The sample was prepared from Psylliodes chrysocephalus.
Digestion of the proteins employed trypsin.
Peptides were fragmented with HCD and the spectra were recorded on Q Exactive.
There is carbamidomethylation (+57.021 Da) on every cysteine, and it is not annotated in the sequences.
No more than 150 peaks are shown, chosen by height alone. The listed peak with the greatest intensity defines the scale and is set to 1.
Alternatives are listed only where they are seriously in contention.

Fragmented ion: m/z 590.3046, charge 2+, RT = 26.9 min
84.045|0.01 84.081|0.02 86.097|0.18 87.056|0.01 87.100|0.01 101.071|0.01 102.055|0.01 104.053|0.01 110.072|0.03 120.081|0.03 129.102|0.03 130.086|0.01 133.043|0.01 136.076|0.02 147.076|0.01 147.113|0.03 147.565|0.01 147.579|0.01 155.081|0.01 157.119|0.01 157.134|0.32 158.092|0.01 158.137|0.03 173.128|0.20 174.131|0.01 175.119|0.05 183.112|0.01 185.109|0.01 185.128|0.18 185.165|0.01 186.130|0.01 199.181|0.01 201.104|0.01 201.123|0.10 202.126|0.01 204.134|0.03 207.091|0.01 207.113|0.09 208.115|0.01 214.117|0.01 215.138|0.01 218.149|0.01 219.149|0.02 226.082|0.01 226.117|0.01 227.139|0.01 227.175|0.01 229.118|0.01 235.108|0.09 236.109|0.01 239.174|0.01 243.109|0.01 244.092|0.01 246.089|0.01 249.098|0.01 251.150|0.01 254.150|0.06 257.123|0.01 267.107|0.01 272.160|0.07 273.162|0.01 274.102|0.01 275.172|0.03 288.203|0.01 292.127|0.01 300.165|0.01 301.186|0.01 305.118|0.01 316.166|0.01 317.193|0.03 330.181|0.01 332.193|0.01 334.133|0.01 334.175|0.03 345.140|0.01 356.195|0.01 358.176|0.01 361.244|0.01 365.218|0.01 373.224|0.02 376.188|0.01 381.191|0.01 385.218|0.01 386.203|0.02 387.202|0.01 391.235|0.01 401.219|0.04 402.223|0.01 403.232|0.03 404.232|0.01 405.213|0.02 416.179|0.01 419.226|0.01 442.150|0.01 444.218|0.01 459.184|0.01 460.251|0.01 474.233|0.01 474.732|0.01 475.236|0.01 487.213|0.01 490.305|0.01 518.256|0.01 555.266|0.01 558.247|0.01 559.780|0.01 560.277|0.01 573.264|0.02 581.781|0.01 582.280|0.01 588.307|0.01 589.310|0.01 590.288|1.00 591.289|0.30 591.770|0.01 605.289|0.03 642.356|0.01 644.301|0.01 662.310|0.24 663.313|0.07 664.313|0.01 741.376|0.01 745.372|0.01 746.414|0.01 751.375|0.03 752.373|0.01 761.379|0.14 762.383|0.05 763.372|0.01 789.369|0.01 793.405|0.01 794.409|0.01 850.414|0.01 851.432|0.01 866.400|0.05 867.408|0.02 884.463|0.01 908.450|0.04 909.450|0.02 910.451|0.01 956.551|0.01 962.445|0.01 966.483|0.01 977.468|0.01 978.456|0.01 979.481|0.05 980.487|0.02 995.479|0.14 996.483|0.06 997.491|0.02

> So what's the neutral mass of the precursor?
Taking the proton mass 1.00728 off the m/z and then multiplying by 2 gives 1178.595 Da.

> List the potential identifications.
SILDYQNQAK
Certainty: 0.99

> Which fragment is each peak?
Q-NH3 immonium at 84.05; K-NH3 immonium at 84.08; L/I immonium at 86.10; N immonium at 87.06; L/I immonium M+1 at 87.10; Q immonium at 101.07; y1-H2O at 129.10; y1-NH3 at 130.09; Y immonium at 136.08; y1 at 147.11; a2 at 173.13; a2 M+1 at 174.13; b2-H2O at 183.11; b2 at 201.12; b2 M+1 at 202.13; y2 at 218.15; y6^2 at 376.19; y4 at 460.25; precursor-NH3^2 at 581.78; precursor-NH3^2 M+1 at 582.28; y5 at 588.31; y5 M+1 at 589.31; y6 at 751.38; y6 M+1 at 752.37; y7 at 866.40; y7 M+1 at 867.41; b8 at 962.45; y8 at 979.48; y8 M+1 at 980.49

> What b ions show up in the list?
b2 and b8.